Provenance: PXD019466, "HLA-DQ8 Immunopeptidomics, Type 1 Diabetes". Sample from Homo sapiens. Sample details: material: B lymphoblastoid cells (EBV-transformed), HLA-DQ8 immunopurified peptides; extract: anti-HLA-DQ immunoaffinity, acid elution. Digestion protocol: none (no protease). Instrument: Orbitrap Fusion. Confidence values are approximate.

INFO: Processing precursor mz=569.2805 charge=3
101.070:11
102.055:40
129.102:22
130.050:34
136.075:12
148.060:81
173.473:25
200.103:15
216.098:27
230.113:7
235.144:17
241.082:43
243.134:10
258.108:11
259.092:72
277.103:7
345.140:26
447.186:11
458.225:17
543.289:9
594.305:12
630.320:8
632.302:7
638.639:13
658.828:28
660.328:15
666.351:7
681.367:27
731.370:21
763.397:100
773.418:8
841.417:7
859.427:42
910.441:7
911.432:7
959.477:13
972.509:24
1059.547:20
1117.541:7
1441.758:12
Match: AQKSQSTQISQELEE
Confidence: confident, 99%
Modified residues: none | Formula: C69H116N20O30 | Monoisotopic mass: 1704.8166 Da | Precursor mass error: +1.8 ppm | Matched intensity: 60% | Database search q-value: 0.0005 | Precursor neutral mass: 1704.820 Da | Residues the ladder does not order: A1-Q2, K3-Q5
Marked peaks: 148.060 (y1), 259.092 (y2-H2O), 859.427 (b8), 102.055 (Imm-E), 130.050 (y1-H2O), 658.828 (b12^2), 216.098 (internal SQ), 345.140 (internal SQE), 972.509 (b9), 731.370 (b7), 1059.547 (b10), 458.225 (internal ISQE), 200.103 (b2), 594.305 (b11^2), 258.108 (internal QE), 101.070 (Imm-Q), 243.134 (internal EL), 543.289 (b5), 630.320 (b6), 277.103 (y2), 230.113 (internal TQ), 841.417 (b8-H2O)